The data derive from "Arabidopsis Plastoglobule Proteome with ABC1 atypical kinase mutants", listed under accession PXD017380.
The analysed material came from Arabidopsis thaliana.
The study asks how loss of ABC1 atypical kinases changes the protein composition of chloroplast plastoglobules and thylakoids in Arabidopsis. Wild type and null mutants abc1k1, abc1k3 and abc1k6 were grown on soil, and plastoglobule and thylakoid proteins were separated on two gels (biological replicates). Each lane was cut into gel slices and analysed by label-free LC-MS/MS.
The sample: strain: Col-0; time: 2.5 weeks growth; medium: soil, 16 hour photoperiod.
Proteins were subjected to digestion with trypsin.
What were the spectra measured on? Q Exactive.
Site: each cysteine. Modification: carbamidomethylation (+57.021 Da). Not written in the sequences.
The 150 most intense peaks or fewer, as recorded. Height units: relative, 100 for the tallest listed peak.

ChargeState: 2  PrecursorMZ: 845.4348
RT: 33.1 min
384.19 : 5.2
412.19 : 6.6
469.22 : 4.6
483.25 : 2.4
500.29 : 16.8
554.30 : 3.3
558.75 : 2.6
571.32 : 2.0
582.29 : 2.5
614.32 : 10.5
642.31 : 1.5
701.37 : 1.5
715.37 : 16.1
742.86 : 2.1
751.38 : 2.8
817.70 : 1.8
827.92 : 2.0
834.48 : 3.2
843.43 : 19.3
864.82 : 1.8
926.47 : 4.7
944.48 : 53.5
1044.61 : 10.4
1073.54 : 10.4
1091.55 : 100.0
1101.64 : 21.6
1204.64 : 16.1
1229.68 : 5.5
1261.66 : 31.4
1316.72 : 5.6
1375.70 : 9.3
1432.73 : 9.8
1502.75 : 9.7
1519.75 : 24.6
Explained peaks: y4 (500.29), y5 (614.32), y6 (715.37), y7 (843.43), y8 (944.48), y9 (1091.55), y10 (1204.64), y11 (1261.66), y12 (1375.70), y13 (1432.73), y14 (1519.75), y4-NH3 (483.25), y8-H2O (926.47), y9-H2O (1073.54), y14-NH3 (1502.75), y14-H2O 2+ (751.38), b5-NH3 (412.19), b7-NH3 (582.29)
Top hit: AVSGNGLFTQTNPEVR
Estimated probability: 0.99
Competing matches: n/a
Calculated monoisotopic mass: 1688.8482 Da
Mass error: +4.1 ppm
Intensity explained: 82%
Bonds covered: 11 of 15
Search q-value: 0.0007
Observed mass: 1688.855 Da
Peptide ends: one end was not made by the enzyme
Order not fixed by the main ion series: A1-V2, P13-R16